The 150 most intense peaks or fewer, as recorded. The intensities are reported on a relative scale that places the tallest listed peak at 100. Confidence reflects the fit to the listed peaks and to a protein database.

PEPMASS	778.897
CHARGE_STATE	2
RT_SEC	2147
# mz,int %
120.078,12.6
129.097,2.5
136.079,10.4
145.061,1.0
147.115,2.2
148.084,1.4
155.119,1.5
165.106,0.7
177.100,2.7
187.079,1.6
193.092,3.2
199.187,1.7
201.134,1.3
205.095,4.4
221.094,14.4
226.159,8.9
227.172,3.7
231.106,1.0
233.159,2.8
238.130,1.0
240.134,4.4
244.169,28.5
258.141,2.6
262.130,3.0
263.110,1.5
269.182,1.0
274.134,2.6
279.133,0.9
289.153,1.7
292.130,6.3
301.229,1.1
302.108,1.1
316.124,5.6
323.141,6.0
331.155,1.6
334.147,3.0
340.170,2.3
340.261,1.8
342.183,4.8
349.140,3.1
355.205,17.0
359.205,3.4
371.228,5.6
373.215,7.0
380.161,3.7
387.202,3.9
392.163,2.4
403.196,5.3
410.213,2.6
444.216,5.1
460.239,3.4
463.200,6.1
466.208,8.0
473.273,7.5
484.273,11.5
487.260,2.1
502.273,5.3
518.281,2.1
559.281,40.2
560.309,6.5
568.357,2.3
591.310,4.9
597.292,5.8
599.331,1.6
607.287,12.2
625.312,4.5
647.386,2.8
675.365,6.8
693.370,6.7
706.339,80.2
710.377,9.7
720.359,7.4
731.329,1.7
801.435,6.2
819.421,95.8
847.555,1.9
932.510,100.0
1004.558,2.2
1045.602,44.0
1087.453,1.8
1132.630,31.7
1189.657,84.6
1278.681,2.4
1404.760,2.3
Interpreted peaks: 147.115 is y1 +K, 244.169 is y2 +P, 373.215 is y3 +E, 559.281 is y5 +GE, 706.339 is y6 +F, 819.421 is y7 +I, 410.213 is y7++, 932.510 is y8 +L, 1045.602 is y9 +L, 1132.630 is y10 +S, 1189.657 is y11 +G, 221.094 is b2 +YG, 625.312 is b6, 226.159 is y2-H2O, 355.205 is y3-H2O, 801.435 is y7-H2O, 607.287 is b6-H2O, 720.359 is b7-H2O, 340.170 is a3, 145.061 is internal GS, 292.130 is internal FGS, 340.261 is internal LLI, 120.078 is imm F, 136.079 is imm Y
Shortlist:
  YGFGSLLIFGEEPK (0.99)
Modifications: none; Elemental formula: C75H109N15O21; Bonds covered: 11 of 13; Precursor neutral mass: 1555.779 Da; Order not fixed by the main ion series: Y1-G2, G10-E11

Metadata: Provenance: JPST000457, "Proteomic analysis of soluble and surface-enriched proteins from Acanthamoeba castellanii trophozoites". Conditions of this sample: organism: Acanthamoeba castellanii; material: trophozoite cells; method: SDS-PAGE gel bands, nanoESI LC-MS/MS. Digested with trypsin.